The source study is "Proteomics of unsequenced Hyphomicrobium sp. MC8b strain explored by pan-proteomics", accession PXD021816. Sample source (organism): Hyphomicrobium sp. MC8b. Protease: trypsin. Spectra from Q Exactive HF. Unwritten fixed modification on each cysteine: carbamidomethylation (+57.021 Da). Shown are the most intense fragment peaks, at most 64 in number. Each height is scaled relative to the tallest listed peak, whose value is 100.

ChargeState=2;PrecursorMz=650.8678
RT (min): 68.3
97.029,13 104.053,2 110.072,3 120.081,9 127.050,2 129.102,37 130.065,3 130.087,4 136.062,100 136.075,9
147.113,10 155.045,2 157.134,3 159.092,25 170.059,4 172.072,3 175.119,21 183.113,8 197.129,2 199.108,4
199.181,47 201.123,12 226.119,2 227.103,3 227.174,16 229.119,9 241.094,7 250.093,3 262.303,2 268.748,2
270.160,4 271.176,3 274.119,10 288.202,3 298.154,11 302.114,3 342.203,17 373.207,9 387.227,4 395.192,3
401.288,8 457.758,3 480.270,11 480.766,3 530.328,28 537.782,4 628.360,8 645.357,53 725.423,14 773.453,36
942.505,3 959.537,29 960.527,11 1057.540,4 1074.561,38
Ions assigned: y1 = 175.119 | y2 = 288.202 | y3 = 401.288 | y4 = 530.328 | y5 = 645.357 | y6 = 773.453 | y6++ = 387.227 | y7 = 959.537 | y7++ = 480.270 | y8 = 1074.561 | y8++ = 537.782 | b2 = 227.174 | b3 = 342.203 | y2-NH3 = 271.176 | y7-NH3 = 942.505 | y8-NH3 = 1057.540 | a2 = 199.181 | internal LD-CO = 201.123 | internal LD = 229.119 | internal DW-CO = 274.119 | internal DW = 302.114 | immonium W = 159.092
Likeliest peptide: LLDWKDEILR, confident, 99%
Elemental formula: C60H97N15O17; Theoretical neutral mass: 1299.7187 Da; Share of listed intensity explained: 56%; Backbone bonds with an ion: 8 of 9; Protein match: RNA polymerase-binding transcription factor DksA (dksA, N0BE56); Location: 135-144; Neutral mass: 1299.721 Da; Order taken from the database: none